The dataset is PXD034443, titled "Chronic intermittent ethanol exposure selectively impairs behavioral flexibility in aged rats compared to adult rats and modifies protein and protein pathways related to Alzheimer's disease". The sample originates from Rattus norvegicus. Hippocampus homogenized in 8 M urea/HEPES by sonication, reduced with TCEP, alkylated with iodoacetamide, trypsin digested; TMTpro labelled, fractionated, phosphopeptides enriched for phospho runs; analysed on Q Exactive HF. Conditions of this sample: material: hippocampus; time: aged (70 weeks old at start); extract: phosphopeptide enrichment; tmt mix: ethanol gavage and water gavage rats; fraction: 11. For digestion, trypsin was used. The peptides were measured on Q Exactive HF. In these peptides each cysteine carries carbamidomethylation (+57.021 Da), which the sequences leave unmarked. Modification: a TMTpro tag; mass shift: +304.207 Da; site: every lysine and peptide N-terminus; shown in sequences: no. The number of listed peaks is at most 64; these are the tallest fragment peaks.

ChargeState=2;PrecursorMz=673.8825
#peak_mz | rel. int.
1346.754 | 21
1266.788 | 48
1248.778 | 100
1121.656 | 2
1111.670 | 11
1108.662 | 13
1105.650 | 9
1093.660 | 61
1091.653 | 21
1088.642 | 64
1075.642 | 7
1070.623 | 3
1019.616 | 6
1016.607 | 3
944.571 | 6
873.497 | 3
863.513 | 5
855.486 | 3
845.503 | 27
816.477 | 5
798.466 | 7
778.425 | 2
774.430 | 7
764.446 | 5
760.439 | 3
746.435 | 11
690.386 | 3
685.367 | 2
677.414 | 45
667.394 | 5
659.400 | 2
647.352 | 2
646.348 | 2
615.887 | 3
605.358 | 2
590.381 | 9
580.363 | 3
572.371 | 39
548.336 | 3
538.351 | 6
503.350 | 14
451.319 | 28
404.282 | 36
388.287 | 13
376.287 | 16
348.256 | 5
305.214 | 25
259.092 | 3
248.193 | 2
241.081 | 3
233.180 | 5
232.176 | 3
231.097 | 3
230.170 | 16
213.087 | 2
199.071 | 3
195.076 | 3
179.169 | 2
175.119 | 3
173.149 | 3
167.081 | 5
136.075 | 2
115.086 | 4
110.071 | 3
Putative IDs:
1) VGSM[Oxidation]NSK (very likely, 90%)
Theoretical neutral mass: 1345.7521 Da
Backbone bonds with an ion: 4 of 6
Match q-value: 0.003
Stretches of unproven order: G2-S3, M4-N5
Fragment assignments:
mz,ion
305.214,cleaved tag
376.287,a1
404.282,b1
451.319,y1
538.351,y2
548.336,b3
1346.754,prec